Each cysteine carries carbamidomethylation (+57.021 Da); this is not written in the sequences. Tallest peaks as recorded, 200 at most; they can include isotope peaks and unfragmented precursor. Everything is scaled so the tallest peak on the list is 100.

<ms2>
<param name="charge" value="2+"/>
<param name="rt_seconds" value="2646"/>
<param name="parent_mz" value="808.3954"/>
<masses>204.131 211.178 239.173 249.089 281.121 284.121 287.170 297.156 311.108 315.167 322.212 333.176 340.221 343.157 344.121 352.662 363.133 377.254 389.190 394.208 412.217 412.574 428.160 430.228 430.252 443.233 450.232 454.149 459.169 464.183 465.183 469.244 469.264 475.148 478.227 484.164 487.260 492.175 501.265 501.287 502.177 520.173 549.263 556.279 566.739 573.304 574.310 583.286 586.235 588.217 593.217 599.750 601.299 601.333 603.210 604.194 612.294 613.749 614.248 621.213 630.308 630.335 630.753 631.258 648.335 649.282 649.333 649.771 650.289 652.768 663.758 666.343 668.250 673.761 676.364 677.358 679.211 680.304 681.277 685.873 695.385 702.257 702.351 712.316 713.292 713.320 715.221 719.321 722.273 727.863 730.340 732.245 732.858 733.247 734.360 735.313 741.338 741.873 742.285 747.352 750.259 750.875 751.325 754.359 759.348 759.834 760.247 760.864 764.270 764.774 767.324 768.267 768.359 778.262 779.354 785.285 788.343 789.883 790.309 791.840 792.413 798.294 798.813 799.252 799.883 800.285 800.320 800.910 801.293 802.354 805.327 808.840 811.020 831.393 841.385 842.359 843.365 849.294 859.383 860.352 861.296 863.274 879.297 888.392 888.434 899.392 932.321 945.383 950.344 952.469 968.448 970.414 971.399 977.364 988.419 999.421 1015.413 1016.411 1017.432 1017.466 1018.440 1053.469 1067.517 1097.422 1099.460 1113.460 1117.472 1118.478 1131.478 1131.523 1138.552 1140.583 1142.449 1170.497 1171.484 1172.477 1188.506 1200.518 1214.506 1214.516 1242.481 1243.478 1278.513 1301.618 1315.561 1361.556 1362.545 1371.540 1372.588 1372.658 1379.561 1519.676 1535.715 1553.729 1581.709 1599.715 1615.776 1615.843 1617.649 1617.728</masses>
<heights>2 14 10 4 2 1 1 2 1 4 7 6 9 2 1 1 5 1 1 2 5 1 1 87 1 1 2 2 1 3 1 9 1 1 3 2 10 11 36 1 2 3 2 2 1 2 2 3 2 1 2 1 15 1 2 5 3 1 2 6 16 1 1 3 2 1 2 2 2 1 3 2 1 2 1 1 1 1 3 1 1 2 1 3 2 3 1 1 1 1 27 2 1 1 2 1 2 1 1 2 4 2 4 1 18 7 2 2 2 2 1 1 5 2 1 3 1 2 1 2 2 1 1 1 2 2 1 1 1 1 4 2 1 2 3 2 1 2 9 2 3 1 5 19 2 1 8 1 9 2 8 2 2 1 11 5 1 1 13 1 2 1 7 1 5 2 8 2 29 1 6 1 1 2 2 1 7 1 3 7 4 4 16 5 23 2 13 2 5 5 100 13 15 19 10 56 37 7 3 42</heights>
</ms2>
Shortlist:
  DKAYAVCNEGFTLK (0.90)
Mods: only the fixed ones
Calculated monoisotopic mass: 1614.7712 Da
Explained intensity: 8%
Neutral mass: 1614.776 Da
Order taken from the database: C7-K14
Ion assignments:
m/z 287.170: a3+
m/z 297.156: b3-H2O+
m/z 315.167: b3+
m/z 450.232: a4+
m/z 478.227: b4+
m/z 549.263: b5+
m/z 648.335: b6+
m/z 676.364: y6-H2O+
m/z 677.358: y6-NH3+
m/z 741.873: y13-H2O++
m/z 750.875: y13++
m/z 799.883: precursor-NH3++
m/z 968.448: y8+
m/z 1067.517: y9+
m/z 1138.552: y10+
m/z 1301.618: y11+
m/z 1372.658: y12+
m/z 1615.776: precursor+

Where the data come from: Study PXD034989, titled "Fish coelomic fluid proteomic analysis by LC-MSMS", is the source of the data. For digestion, trypsin was used. These spectra were measured on timsTOF Pro.